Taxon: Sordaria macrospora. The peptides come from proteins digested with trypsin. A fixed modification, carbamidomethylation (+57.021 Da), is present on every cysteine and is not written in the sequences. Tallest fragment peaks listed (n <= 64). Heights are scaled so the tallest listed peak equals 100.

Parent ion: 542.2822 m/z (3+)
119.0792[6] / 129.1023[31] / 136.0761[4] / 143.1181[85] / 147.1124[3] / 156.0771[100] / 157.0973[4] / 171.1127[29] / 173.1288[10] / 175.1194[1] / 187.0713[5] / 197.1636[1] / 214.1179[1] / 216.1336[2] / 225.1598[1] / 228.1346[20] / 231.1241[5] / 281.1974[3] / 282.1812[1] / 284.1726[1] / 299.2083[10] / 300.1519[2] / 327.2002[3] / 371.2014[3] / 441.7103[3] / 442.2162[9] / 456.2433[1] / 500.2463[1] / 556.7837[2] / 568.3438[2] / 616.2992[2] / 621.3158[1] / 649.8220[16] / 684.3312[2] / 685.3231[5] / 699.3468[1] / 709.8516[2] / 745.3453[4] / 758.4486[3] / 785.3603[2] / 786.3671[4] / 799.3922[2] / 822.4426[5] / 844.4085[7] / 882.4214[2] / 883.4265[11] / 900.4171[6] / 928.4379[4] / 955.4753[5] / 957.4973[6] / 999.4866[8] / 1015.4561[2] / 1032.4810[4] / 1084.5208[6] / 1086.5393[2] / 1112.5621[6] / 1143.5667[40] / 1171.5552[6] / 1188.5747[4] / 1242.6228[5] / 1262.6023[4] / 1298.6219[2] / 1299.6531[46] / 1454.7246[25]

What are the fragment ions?
156.0771,y1 +H
284.1726,y2 +K
371.2014,y3 +S
500.2463,y4 +E
900.4171,y7 +ERD
999.4866,y8 +V
1112.5621,y9 +L
556.7837,y9++
621.3158,y10++ +E
1298.6219,y11 +G
649.8220,y11++
699.3468,y12++ +V
1454.7246,y13 +G
171.1127,b2 +GL
228.1346,b3 +G
327.2002,b4 +V
882.4214,y7-H2O
441.7103,y7-H2O++
143.1181,a2
299.2083,a4
129.1023,int(GV-CO)
157.0973,int(GV)
187.0713,int(GE)
214.1179,int(GVG)
216.1336,int(SK)

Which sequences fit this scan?
GLGVGELVERDESKH
Probability: 99%